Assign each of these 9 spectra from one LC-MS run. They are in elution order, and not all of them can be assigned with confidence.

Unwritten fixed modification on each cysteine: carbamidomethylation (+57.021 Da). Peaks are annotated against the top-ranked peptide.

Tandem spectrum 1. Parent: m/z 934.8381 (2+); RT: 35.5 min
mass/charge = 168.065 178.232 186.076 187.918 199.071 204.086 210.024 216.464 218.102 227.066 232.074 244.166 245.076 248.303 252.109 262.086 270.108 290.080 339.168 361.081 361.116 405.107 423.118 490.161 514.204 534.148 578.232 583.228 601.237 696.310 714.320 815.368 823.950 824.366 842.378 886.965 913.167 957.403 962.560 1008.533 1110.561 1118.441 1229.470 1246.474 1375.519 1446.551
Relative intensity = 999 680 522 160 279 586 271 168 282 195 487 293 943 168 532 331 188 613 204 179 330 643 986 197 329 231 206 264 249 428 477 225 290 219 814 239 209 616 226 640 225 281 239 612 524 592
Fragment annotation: 423.118 = y3 +CED | 252.109 = b2 +NH | 514.204 = b4 +FD | 601.237 = b5 +S | 714.320 = b6 +L | 842.378 = b7 +Q | 957.403 = b8 +D | 1246.474 = b10 +CQ[Deamidated] | 1375.519 = b11 +E | 1446.551 = b12 +A | 245.076 = y2-H2O | 405.107 = y3-H2O | 583.228 = b5-H2O | 696.310 = b6-H2O | 824.366 = b7-H2O | 232.074 = int. AC | 262.086 = int. CQ[Deamidated]-CO | 290.080 = int. CQ[Deamidated] | 361.116 = int. EAC | 490.161 = int. CQ[Deamidated]EA | 534.148 = int. DCQ[Deamidated]E
Candidate: NHFDSLQDCQ[Deamidated]EACED, very high
Intensity explained: 57%
Residues whose order the peaks leave open: N1-H2, F3-D4, C9-Q10, C13-D15

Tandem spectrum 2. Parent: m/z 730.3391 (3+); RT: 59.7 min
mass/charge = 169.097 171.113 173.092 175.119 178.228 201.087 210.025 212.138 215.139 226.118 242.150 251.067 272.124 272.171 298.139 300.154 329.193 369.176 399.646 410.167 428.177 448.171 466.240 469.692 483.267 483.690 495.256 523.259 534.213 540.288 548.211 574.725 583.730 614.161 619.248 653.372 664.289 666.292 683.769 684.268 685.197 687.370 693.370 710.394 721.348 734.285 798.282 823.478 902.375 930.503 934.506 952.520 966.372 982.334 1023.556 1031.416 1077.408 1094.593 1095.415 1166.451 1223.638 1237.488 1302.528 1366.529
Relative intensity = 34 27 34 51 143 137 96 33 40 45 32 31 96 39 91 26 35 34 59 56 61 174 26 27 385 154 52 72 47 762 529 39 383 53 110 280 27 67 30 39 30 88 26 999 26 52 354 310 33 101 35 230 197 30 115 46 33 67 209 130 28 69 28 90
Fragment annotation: 175.119 = y1 +R | 272.171 = y2 +P | 329.193 = y3 +G | 483.267 = y5 +PG | 540.288 = y6 +G | 653.372 = y7 +L | 710.394 = y8 +G | 823.478 = y9 +L | 952.520 = y10 +E | 1023.556 = y11 +A | 1094.593 = y12 +A | 1223.638 = y13 +E | 242.150 = b3 +LAG | 798.282 = b7 | 966.372 = b9 +PA | 1095.415 = b10 +E | 1166.451 = b11 +A | 1237.488 = b12 +A | 1366.529 = b13 +E | 466.240 = y5-NH3 | 523.259 = y6-NH3 | 693.370 = y8-NH3 | 934.506 = y10-H2O | 734.285 = b7-CH4SO | 902.375 = b9-CH4SO | 1031.416 = b10-CH4SO | 1077.408 = b10-H2O | 1302.528 = b13-CH4SO | 169.097 = int. PA | 171.113 = int. LG | 173.092 = int. AE-CO | 201.087 = int. AE | 272.124 = int. AEA | 298.139 = int. PAE | 300.154 = int. ELG | 369.176 = int. PAEA
Candidate: LAGM[Dioxidation]M[Oxidation]MDPAEAAELGLGPGGPR, very low; alternatively LAGMM[Dioxidation]M[Oxidation]DPAEAAELGLGPGGPR, very low; alternatively LAGM[Dioxidation]MM[Oxidation]DPAEAAELGLGPGGPR, very low
The doubt is over which residue is modified.

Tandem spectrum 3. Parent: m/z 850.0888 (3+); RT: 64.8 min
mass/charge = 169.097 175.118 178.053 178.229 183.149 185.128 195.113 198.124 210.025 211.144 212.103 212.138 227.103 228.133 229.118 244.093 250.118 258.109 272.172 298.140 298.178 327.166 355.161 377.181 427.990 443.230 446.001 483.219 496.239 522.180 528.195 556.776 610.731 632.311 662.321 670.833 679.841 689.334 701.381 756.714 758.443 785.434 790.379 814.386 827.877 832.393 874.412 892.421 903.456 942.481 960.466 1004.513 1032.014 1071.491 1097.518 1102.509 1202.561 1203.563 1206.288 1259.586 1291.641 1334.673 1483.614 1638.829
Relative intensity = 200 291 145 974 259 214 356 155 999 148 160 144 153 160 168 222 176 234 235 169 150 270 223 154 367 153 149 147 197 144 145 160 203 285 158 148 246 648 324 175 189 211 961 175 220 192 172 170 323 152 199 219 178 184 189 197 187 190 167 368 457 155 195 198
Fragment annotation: 175.118 = y1 +R | 632.311 = y7 | 689.334 = y8 +G | 790.379 = y9 +T | 903.456 = y10 +L | 1004.513 = y11 +T | 1291.641 = y13 +TW | 1638.829 = y16 +PHL | 1032.014 = y20 2+ | 229.118 = b2 +LD | 679.841 = b12 2+ | 443.230 = y10-H2O 2+ | 892.421 = b8-H2O | 670.833 = b12-H2O 2+ | 814.386 = b14-H2O 2+
Candidate: LDQQ[Deamidated]SSLHPHLTWTLTGGGTGGQR, low; alternatively LDQ[Deamidated]QSSLHPHLTWTLTGGGTGGQR, very low

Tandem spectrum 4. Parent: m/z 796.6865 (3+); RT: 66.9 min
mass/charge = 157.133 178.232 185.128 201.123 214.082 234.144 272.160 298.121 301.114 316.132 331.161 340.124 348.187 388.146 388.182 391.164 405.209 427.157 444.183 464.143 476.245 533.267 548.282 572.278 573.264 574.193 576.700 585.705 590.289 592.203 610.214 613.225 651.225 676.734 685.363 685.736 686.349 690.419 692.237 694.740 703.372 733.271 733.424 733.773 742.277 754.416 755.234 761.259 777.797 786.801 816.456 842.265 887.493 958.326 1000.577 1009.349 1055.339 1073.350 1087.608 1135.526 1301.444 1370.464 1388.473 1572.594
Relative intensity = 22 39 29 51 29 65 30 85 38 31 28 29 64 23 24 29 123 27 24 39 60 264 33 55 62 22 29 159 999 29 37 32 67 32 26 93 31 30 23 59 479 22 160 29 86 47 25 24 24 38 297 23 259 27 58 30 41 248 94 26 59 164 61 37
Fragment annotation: 234.144 = y2 +SK | 348.187 = y3 +N | 405.209 = y4 +G | 476.245 = y5 +A | 533.267 = y6 +G | 590.289 = y7 +G | 703.372 = y8 +L | 816.456 = y9 +L | 887.493 = y10 +A | 1000.577 = y11 +L | 1087.608 = y12 +S | 610.214 = b7 | 958.326 = b11 | 1073.350 = b12 +D | 1301.444 = b14 +PM | 1388.473 = b15 +S | 1572.594 = b17 +LA | 331.161 = y3-NH3 | 388.182 = y4-NH3 | 572.278 = y7-H2O | 573.264 = y7-NH3 | 685.363 = y8-H2O | 686.349 = y8-NH3 | 592.203 = b7-H2O | 1009.349 = b12-CH4SO | 1055.339 = b12-H2O | 1370.464 = b15-H2O | 157.133 = int. LA-CO | 185.128 = int. LA | 201.123 = int. SL | 272.160 = int. SLA | 298.121 = int. PMS-H2O | 316.132 = int. PMS
Candidate: GSASSGM[Dioxidation]SGGM[Oxidation]DPMSLALLGGAGNSK, high
Intensity explained: 75%
Residues whose order the peaks leave open: G1-M7, S8-M11, P13-M14, S25-K26

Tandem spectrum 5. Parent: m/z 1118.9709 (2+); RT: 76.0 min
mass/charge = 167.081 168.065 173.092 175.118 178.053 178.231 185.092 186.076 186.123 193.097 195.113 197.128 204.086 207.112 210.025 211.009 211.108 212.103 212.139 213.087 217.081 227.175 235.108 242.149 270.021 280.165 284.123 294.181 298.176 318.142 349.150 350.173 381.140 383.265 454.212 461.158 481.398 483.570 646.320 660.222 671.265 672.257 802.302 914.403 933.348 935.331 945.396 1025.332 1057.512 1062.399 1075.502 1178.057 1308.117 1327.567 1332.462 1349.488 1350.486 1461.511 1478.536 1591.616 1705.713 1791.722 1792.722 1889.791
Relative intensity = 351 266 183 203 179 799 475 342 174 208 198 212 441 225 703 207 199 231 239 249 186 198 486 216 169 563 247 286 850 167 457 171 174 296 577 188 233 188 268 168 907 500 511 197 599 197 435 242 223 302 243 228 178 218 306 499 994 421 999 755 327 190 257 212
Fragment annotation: 294.181 = y2 +FK | 454.212 = y3 +C | 671.265 = y5 +GC | 802.302 = y6 +M | 933.348 = y7 +M | 1062.399 = y8 +Q[Deamidated] | 1350.486 = y10 +CQ | 1478.536 = y11 +Q | 1591.616 = y12 +L | 1791.722 = y14 +SL | 235.108 = b2 +YA | 349.150 = b3 +N | 646.320 = b6 +PSL | 1461.511 = y11-NH3 | 207.112 = a2 | 280.165 = int. PSL-H2O | 298.176 = int. PSL | 1792.722 = y14 M+1
Candidate: YANPSLLQCQQ[Deamidated]MMGCCFK, moderate; alternatively YANPSLLQ[Deamidated]CQQMMGCCFK, very low; alternatively YANPSLLQCQ[Deamidated]QMMGCCFK, very low
The doubt is over which residue is modified.

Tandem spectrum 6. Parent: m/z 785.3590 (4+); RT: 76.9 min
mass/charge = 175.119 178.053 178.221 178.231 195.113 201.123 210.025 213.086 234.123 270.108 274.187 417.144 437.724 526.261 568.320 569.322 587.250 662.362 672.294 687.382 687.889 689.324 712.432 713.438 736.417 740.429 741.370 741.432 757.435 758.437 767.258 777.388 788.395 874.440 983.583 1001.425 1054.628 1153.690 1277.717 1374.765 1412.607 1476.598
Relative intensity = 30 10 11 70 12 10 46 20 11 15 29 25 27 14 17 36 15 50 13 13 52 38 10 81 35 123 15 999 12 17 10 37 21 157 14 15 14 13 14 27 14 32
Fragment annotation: 175.119 = y1 +R | 662.362 = y6 | 777.388 = y7 +D | 874.440 = y8 +P | 437.724 = y8 2+ | 1476.598 = b12 | 1001.425 = b17 2+ | 234.123 = a2
Candidate: NFIM[Oxidation]VHTEDDEEPKGDQYVPDGGYIPR via the M+1 peak, low

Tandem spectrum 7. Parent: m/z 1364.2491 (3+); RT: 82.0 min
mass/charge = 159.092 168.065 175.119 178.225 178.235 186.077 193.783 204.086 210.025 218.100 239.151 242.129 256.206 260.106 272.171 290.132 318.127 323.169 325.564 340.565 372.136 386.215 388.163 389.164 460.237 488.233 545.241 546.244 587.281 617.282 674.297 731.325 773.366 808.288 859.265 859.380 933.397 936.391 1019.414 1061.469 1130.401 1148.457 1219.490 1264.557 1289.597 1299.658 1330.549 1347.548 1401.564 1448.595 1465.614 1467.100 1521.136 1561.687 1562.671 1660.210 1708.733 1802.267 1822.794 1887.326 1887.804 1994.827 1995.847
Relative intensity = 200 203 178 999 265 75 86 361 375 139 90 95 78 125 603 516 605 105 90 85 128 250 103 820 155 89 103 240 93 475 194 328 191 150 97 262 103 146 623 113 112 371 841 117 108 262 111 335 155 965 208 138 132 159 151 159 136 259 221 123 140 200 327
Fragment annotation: 175.119 = y1 +R | 272.171 = y2 +P | 386.215 = y3 +N | 546.244 = y4 +C | 617.282 = y5 +A | 731.325 = y6 +N | 859.380 = y7 +Q | 1019.414 = y8 +C | 1148.457 = y9 +E | 1219.490 = y10 +A | 1347.548 = y11 +Q | 1448.595 = y12 +T | 1561.687 = y13 +L | 1822.794 = y15 +NF | 318.127 = b2 +WM | 389.164 = b3 +A | 488.233 = b4 +V | 674.297 = b6 +GE | 773.366 = b7 +V | 933.397 = b8 +C | 290.132 = a2 | 460.237 = a4 | 260.106 = int. VC | 372.136 = int. CNP | 388.163 = int. CVQ | 159.092 = imm W
Candidate: WMAVGEVCVQKPYTGCGGN[Deamidated]GNNFLTQAECQNACNPR via the M+2 peak, low; alternatively WMAVGEVCVQKPYTGCGGNGN[Deamidated]NFLTQAECQNACNPR via the M+2 peak, very low; alternatively WMAVGEVCVQ[Deamidated]KPYTGCGGNGNNFLTQAECQNACNPR via the M+2 peak, very low

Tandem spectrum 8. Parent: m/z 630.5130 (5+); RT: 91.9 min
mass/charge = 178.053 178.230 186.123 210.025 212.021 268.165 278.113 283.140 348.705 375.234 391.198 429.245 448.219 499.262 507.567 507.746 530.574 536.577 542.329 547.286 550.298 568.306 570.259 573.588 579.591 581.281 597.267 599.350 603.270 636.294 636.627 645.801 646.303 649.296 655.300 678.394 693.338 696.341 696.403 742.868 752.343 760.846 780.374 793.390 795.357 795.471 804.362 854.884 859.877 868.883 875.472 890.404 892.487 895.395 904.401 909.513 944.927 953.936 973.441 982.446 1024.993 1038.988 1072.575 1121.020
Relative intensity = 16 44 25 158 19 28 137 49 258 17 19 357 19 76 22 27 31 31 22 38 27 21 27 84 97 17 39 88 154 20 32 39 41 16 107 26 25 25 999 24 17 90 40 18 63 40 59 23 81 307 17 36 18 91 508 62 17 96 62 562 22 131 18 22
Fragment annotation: 429.245 = y4 | 542.329 = y5 +L | 599.350 = y6 +G | 696.403 = y7 +P | 348.705 = y7 2+ | 795.471 = y8 +V | 909.513 = y9 +N | 1072.575 = y10 +Y | 499.262 = b4 | 693.338 = b6 +GH | 780.374 = b7 +S | 507.746 = b9 2+ +PH | 581.281 = b10 2+ +F | 645.801 = b11 2+ +E | 760.846 = b13 2+ +TE | 507.567 = b13 3+ | 804.362 = b14 2+ +S | 536.577 = b14 3+ | 868.883 = b15 2+ +E | 579.591 = b15 3+ | 904.401 = b16 2+ +A | 603.270 = b16 3+ | 953.936 = b17 2+ +V | 636.294 = b17 3+ | 982.446 = b18 2+ +G | 655.300 = b18 3+ | 1038.988 = b19 2+ +L | 892.487 = y9-NH3 | 795.357 = b14-H2O 2+ | 859.877 = b15-H2O 2+ | 895.395 = b16-H2O 2+ | 944.927 = b17-H2O 2+ | 973.441 = b18-H2O 2+ | 268.165 = int. PGL | 278.113 = int. YN | 283.140 = int. PGQ | 391.198 = int. LYN | 448.219 = int. GLYN | 550.298 = int. PGLPGQ | 636.627 = b17 3+ M+1 | 646.303 = b11 2+ M+1
Candidate: IRNN[Deamidated]GHSPHFETESEAVGLYNVPGLPGQK, high; alternatively IRN[Deamidated]NGHSPHFETESEAVGLYNVPGLPGQK, very low
The doubt is over which residue is modified.
Intensity explained: 87%
Residues whose order the peaks leave open: I1-N4, G5-H6, P8-H9, T12-E13, P26-K29

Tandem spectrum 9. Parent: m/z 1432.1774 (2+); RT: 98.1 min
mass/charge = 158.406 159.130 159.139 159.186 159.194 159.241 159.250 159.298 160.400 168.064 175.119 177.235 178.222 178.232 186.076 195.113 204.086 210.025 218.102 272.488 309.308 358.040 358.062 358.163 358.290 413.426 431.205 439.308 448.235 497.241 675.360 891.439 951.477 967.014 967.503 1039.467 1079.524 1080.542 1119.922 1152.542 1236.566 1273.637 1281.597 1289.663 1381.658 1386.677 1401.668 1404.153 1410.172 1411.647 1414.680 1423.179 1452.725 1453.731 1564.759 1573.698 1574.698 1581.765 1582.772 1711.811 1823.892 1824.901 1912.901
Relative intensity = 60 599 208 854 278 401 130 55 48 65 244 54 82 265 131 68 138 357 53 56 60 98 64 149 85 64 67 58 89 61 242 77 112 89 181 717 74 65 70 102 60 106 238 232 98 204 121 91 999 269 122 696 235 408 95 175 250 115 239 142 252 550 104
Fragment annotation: none made
Candidate: none found

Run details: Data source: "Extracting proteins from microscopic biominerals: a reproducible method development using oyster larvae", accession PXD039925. The sample was taken from Magallana hongkongensis. Method development for extracting proteins from microscopic biominerals, using the larval shells of the Hong Kong oyster. Shell proteins were extracted and analysed by bottom-up proteomics to establish a reproducible workflow. Larval shell proteins resuspended in 8 M urea, reduced with TCEP, alkylated with iodoacetamide, quenched with DTT, trypsin digested, C18 desalted; nanoLC (Ultimate 3000) with Orbitrap Fusion Lumos MS/MS. Conditions of this sample: material: larval shell; time: larva. Proteins were subjected to digestion with trypsin. Instrument used: Orbitrap Fusion Lumos. Fragmentation used: HCD.